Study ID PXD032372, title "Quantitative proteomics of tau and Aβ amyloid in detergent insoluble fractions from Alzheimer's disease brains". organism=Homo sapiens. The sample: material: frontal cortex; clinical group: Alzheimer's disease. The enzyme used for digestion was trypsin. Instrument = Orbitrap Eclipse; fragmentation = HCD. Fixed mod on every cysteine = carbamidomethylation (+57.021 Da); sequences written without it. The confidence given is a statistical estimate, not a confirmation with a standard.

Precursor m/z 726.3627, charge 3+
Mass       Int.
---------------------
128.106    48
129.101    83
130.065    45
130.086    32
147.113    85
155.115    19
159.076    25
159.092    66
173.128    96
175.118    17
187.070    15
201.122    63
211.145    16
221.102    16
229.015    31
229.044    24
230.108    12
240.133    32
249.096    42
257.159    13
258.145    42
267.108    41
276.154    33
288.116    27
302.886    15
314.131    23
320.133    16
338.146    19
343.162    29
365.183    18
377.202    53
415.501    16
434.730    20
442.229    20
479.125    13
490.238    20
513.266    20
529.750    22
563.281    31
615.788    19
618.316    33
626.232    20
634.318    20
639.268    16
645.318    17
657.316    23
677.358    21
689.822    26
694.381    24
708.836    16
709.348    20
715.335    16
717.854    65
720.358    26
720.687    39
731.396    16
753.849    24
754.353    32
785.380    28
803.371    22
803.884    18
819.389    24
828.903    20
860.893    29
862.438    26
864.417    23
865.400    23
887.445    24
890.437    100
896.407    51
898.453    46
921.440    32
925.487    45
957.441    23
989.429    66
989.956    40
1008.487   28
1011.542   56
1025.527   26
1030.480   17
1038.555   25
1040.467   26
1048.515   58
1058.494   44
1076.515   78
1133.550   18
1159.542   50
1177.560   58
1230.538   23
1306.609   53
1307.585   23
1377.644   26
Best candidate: EHAQCLEGTILGHLSQQQK
Est. probability: 0.99
Mods: only the fixed ones | Chemical formula: C91H149N29O31S | Precursor mass error: -1.5 ppm | Explained intensity: 21% | Backbone bonds with an ion: 9 of 18 | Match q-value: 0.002 | Observed mass: 2176.066 Da | Order not shown by the fragments: E1-H2, Q4-C5, L6-I10, S15-Q18
Peak labels: 147.11 = y1, 129.10 = y1-H2O, 925.49 = y8, 258.15 = y2-NH3, 249.10 = b2-H2O, 267.11 = b2, 720.69 = precursor-NH3+++, 618.32 = y5, 130.09 = y1-NH3, 720.36 = precursor-H2O+++, 1038.56 = y9, 434.73 = y7++, 626.23 = b5, 338.15 = b3, 715.34 = b13-NH3++, 731.40 = y6, 320.13 = b3-H2O, 257.16 = y2-H2O
Likely co-fragmented peptide: GRFEELSAWTEK (2+, m/z 726.86): 276.15 = y2, 377.20 = y3, 490.24 = b4, 563.28 = y4, 634.32 = y5, 890.44 = b8, 1076.52 = b9, 1177.56 = b10, 1306.61 = b11